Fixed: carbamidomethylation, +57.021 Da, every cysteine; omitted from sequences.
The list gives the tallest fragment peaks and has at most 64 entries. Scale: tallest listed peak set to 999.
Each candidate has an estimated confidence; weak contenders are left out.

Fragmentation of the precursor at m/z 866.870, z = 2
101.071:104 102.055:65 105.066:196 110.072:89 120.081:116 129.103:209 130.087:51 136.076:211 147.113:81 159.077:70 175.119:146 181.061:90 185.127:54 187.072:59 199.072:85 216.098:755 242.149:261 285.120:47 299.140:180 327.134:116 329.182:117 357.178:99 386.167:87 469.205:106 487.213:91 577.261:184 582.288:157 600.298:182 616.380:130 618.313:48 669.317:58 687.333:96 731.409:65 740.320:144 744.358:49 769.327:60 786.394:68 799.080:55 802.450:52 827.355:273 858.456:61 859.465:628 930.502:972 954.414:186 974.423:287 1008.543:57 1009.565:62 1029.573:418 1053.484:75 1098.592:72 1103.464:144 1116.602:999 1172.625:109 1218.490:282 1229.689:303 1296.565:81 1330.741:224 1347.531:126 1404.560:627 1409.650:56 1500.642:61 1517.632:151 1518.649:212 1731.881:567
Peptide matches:
- SQLGEDEFSYGYDGR(+10.01) (almost certain)
Modified residues: a heavy SILAC label on R15
From protein: Nuclear calmodulin-binding protein (URP, Q9YHD2)
Protein's organism: Gallus gallus
Order taken from the database: S1-Q2, G11-Y12
Assigned peaks: Imm-Q = 101.071; Imm-E = 102.055; Imm-F = 120.081; Imm-Y = 136.076; y1 = 185.127; b2-NH3 = 199.072; b2 = 216.098; y2 = 242.149; b3 = 329.182; y3 = 357.178; y5 = 577.261; y6 = 740.320; y7 = 827.355; y8 = 974.423; y9 = 1103.464; y10 = 1218.490; y11 = 1347.531; y12 = 1404.560; y13 = 1517.632

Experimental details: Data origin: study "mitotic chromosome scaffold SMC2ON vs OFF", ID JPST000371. The sample material stems from Gallus gallus. Sample details: material: mitotic chromosome scaffold; silac mix: SMC2 on versus SMC2 off. Protease used: trypsin. Instrument: LTQ Orbitrap Velos.